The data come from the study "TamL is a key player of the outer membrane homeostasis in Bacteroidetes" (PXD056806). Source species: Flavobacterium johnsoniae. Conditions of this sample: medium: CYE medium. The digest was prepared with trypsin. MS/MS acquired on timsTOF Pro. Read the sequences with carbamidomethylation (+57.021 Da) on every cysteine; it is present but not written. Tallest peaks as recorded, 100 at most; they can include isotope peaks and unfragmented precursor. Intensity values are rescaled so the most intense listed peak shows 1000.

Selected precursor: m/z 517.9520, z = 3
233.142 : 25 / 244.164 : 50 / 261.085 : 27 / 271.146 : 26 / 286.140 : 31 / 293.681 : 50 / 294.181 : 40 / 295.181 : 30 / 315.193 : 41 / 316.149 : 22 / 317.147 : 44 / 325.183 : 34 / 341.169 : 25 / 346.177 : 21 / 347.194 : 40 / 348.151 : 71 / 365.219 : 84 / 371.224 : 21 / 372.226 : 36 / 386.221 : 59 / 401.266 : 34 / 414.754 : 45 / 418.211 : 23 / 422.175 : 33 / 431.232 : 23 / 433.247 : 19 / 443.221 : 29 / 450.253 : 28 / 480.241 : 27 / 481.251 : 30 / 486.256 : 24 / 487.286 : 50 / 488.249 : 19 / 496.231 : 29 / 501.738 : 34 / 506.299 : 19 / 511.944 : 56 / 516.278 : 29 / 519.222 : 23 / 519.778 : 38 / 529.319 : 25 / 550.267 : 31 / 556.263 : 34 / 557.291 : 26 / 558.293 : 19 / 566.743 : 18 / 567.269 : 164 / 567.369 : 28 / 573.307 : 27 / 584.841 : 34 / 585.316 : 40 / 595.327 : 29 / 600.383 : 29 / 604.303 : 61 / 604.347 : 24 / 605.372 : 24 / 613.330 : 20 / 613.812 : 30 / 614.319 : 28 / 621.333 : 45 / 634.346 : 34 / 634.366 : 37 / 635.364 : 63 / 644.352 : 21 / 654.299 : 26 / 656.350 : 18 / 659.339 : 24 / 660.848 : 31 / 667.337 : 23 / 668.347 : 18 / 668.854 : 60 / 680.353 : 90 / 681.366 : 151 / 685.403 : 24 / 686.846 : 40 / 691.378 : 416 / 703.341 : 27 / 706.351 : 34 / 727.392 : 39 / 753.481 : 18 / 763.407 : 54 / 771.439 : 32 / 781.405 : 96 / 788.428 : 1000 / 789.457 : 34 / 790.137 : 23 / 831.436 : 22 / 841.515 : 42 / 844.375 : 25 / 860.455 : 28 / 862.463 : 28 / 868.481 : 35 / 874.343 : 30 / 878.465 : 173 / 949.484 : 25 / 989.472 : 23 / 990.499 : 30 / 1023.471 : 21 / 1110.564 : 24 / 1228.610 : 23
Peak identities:
y3 365.219
y4 480.241
y5 567.269
y6 680.353
y7 781.405
y8 878.465
b7 771.439
b7^2 386.221
y7-H2O 763.407
y8-H2O 860.455
y10-H2O 1110.564
y10-NH3^2 556.263
y11-H2O^2 604.303
y12-NH3^2 668.854
b11-H2O^2 585.316
b12-NH3^2 621.333
p-H2O^3 511.944
int. SPT 286.140
int. ISD 316.149
int. PYS 348.151
int. PYSPTI 659.339
Likeliest peptide: VVKPYSPTISDAFK (85%)
Modifications: none
Calculated monoisotopic mass: 1550.8344 Da
Mass error: -0.2 ppm
Bonds covered: 6 of 13
Protein: TonB-dependent receptor (SAMN05444388_10613, A0A1M5PR17)
Protein positions: 38-51
Taxon: Flavobacterium johnsoniae
Neutral mass: 1550.834 Da